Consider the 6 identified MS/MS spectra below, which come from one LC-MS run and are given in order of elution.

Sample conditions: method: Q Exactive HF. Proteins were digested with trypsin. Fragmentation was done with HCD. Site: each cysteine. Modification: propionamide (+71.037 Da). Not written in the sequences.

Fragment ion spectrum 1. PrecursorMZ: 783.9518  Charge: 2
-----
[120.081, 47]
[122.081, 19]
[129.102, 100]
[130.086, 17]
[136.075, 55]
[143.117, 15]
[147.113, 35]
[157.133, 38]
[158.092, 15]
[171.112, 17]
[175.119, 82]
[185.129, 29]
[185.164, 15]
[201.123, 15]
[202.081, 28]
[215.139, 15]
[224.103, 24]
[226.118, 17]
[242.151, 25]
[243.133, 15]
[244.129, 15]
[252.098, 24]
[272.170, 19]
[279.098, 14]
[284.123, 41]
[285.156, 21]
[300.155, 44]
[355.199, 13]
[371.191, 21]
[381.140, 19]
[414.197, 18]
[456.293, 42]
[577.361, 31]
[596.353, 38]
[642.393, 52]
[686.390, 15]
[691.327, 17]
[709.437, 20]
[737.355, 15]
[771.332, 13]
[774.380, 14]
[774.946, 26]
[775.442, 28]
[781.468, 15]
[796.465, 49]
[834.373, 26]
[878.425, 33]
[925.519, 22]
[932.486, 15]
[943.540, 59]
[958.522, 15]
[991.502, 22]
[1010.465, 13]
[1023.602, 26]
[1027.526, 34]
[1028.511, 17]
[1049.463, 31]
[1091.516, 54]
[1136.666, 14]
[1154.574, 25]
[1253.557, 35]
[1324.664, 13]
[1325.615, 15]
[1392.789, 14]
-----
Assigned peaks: a2 = 129.102, y1-NH3 = 158.092, y1 = 175.119, b3 = 285.156, internal QEI = 371.191, b4 = 414.197, y8++ = 456.293, y10++ = 577.361, y6 = 642.393, precursor-H2O++ = 774.946, precursor-NH3++ = 775.442, y7-NH3 = 781.468, b8 = 925.519, y9-NH3 = 1023.602, y10-NH3 = 1136.666, b13 = 1392.789
Call: VGQEIEIRPGIISR
Certainty: high, 90%
PTMs: none
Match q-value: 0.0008
Order not fixed by the main ion series: V1-Q3, I5-E6, I7-R8, P9-S13

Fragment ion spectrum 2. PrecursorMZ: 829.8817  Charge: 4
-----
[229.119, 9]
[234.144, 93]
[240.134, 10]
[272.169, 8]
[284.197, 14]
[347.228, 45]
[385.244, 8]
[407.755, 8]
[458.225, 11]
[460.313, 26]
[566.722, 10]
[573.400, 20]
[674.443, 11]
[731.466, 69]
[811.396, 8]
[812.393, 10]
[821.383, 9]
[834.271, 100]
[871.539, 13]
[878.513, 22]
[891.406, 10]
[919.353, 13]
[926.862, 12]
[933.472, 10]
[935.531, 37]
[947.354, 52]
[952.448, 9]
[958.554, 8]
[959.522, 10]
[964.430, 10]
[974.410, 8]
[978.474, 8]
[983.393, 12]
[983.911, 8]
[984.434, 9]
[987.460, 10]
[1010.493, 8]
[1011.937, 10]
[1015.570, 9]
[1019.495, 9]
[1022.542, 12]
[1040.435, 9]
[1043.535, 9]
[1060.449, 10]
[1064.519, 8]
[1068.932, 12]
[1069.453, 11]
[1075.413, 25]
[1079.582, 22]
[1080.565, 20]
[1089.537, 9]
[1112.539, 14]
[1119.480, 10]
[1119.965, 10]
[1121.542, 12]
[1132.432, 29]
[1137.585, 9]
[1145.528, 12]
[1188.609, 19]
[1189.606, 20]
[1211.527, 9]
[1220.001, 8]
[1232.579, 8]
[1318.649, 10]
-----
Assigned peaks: y2 = 234.144, y3 = 347.228, internal GTLL = 385.244, y4 = 460.313, y5 = 573.400, y6 = 674.443, y7 = 731.466, y8 = 878.513, b16++ = 926.862, y9 = 935.531, y20-NH3++ = 952.448, y10-CH4SO = 958.554, b17-H2O++ = 974.410, b17++ = 983.393, b18++ = 1011.937, y10 = 1022.542, b19++ = 1040.435, b20-NH3++ = 1060.449, b20++ = 1068.932, y11 = 1079.582, b21++ = 1119.480, b24++ = 1220.001
Call: EAEGCDCLQGFTMTHSLGGGTGSGM[Oxidation]GTLLISK
Certainty: high, 90%
PTMs: oxidation on M25
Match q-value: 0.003
Order not fixed by the main ion series: E1-S16, S31-K32

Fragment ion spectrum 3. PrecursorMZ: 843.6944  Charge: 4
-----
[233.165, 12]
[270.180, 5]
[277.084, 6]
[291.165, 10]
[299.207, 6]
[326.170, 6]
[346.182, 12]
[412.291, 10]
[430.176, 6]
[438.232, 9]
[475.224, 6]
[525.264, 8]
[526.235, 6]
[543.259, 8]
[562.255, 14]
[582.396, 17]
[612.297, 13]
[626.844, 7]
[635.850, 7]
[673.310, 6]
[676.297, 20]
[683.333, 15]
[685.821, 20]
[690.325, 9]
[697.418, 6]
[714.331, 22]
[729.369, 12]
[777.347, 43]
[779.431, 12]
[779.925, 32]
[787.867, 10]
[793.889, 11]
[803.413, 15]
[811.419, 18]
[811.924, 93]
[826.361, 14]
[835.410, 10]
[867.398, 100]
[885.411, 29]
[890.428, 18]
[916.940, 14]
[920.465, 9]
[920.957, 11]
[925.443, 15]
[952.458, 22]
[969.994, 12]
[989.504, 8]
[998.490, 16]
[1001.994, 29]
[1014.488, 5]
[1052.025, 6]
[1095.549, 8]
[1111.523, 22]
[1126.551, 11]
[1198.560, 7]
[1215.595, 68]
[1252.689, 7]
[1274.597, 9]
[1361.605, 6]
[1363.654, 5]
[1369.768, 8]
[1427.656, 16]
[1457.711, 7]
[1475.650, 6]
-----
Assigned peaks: internal VIG = 270.180, internal M[Oxidation]E = 277.084, b3 = 299.207, internal PEV = 326.170, y3 = 346.182, b4 = 412.291, y4 = 475.224, y5 = 562.255, b6 = 582.396, b13-H2O++ = 626.844, b13++ = 635.850, y6 = 676.297, b7 = 697.418, y14++ = 729.369, y7 = 777.347, y15++ = 793.889, y16-CH4SO++ = 835.410, y16++ = 867.398, y8 = 890.428, y17++ = 916.940, y18-CH4SO++ = 920.465, y18++ = 952.458, y19-CH4SO++ = 969.994, y9 = 989.504, y19++ = 1001.994, y11-NH3 = 1198.560, y11 = 1215.595, b13-H2O = 1252.689, b14 = 1369.768, y14 = 1457.711
Call: AKVIGIDLGTTNSVVAVM[Oxidation]EGGKPEVITNSEGNR
Certainty: very high, 99%
PTMs: oxidation on M18
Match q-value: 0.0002
Order not fixed by the main ion series: A1-V3, G5-I6, L8-S13, G20-K22, P23-E24, G31-R33

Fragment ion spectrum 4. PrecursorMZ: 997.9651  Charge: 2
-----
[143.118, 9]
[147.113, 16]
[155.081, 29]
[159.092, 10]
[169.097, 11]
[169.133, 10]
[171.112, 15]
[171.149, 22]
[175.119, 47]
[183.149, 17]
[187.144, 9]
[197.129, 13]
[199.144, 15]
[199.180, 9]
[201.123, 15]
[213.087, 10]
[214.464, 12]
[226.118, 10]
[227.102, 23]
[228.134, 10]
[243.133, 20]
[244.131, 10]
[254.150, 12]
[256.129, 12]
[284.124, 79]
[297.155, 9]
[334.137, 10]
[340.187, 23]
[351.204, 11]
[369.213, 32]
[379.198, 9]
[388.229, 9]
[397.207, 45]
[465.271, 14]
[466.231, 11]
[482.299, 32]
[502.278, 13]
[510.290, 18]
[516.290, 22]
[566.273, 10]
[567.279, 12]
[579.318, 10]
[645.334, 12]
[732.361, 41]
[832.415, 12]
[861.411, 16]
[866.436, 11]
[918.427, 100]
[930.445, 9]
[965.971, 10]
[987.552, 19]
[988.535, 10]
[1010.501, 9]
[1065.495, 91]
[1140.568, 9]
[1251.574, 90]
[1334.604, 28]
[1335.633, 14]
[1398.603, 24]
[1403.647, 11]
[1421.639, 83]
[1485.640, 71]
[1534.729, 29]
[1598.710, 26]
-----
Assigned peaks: b2 = 155.081, W immonium = 159.092, y1 = 175.119, internal LS = 201.123, internal PE = 227.102, internal EL = 243.133, a3 = 256.129, b3 = 284.124, internal FGE = 334.137, internal PEL = 340.187, a4 = 369.213, b4-H2O = 379.198, y3 = 388.229, b4 = 397.207, a5 = 482.299, b5 = 510.290, y4 = 516.290, b6-H2O = 579.318, y5 = 645.334, y6 = 732.361, y7 = 861.411, b8-CH4SO = 866.436, y8 = 918.427, b8 = 930.445, precursor-CH4SO++ = 965.971, y9 = 1065.495, y10 = 1251.574, y11-CH4SO = 1334.604, y11 = 1398.603, y12-CH4SO = 1421.639, y12 = 1485.640, y13-CH4SO = 1534.729, y13 = 1598.710
Call: GPELLSM[Oxidation]WFGESEQNVR
Certainty: very high, 99%
PTMs: oxidation on M7
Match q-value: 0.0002
Order not fixed by the main ion series: G1-P2, N15-V16

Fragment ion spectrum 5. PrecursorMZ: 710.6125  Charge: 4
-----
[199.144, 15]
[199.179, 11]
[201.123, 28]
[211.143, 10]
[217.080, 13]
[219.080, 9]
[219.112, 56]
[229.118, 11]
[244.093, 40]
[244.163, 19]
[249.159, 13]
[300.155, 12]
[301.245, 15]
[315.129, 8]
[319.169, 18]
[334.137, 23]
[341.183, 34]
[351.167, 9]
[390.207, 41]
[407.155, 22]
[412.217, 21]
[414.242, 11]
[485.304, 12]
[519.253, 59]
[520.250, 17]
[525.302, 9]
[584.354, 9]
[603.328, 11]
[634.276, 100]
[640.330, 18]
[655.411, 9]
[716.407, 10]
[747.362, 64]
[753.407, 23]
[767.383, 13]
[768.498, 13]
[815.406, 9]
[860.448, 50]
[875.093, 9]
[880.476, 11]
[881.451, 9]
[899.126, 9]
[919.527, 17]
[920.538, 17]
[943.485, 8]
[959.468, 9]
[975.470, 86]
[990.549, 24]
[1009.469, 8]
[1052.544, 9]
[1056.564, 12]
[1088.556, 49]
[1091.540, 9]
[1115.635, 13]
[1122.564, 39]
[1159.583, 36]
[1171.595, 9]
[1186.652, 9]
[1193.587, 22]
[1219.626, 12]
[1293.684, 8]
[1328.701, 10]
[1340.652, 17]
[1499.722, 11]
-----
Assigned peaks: internal ID-CO = 201.123, internal LP = 211.143, b2 = 219.112, internal ID = 229.118, internal DQ = 244.093, internal IAD = 300.155, internal ADQ = 315.129, y3 = 319.169, b3 = 334.137, internal PDK = 341.183, y4 = 390.207, internal DQY = 407.155, internal PDKA = 412.217, y5 = 519.253, internal PDKAI = 525.302, y6 = 634.276, internal PDKAID = 640.330, y7 = 747.362, y8 = 860.448, y16++ = 880.476, y9 = 975.470, y10 = 1088.556, y11 = 1159.583, b11 = 1340.652
Call: FADQYIADRFLPDKAIDLIDEAGSR
Certainty: very high, 99%
PTMs: none
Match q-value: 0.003
Order not fixed by the main ion series: F1-A2, Q4-R9, F10-L11, P12-K14, G23-R25

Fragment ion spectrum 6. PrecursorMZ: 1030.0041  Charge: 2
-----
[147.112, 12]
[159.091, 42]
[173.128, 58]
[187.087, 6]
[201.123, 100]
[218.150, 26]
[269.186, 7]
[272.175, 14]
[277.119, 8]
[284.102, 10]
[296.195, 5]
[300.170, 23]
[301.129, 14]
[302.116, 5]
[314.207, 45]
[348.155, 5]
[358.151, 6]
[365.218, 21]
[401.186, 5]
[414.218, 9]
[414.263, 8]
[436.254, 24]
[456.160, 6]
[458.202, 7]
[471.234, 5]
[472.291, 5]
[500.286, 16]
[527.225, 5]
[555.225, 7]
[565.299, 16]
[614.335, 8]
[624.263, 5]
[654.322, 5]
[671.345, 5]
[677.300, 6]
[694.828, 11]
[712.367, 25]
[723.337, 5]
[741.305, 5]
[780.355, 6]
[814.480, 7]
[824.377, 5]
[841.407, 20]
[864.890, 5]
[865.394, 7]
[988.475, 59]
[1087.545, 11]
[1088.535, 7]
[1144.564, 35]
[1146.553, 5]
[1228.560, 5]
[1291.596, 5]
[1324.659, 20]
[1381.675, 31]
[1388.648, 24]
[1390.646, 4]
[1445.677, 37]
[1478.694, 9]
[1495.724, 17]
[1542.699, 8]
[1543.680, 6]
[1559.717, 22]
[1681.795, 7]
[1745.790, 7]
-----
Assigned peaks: y1 = 147.112, W immonium = 159.091, a2 = 173.128, b2 = 201.123, y2 = 218.150, internal IW-CO = 272.175, internal FE = 277.119, b3-H2O = 296.195, internal IW = 300.170, internal WN = 301.129, internal GPM[Oxidation] = 302.116, b3 = 314.207, internal FEA = 348.155, internal WNG = 358.151, y3 = 365.218, internal PM[Oxidation]GV = 401.186, y4 = 436.254, internal IWNG = 471.234, a4 = 472.291, b4 = 500.286, y5 = 565.299, b6-NH3 = 654.322, b6 = 671.345, y12++ = 694.828, y6 = 712.367, y13++ = 723.337, y14++ = 780.355, y7-NH3 = 824.377, y7 = 841.407, y15-NH3++ = 864.890, y15-NH3++ isotope = 865.394, y8 = 988.475, y9 = 1087.545, y10 = 1144.564, y11 = 1291.596, y12-CH4SO = 1324.659, y13-CH4SO = 1381.675, y12 = 1388.648, y13 = 1445.677, y14-CH4SO = 1495.724, y14-NH3 = 1542.699, y14 = 1559.717, y15-CH4SO = 1681.795, y15 = 1745.790
Call: TVIWNGPM[Oxidation]GVFEFEAFAK
Certainty: very high, 99%
PTMs: oxidation on M8
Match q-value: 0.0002
Order not fixed by the main ion series: T1-V2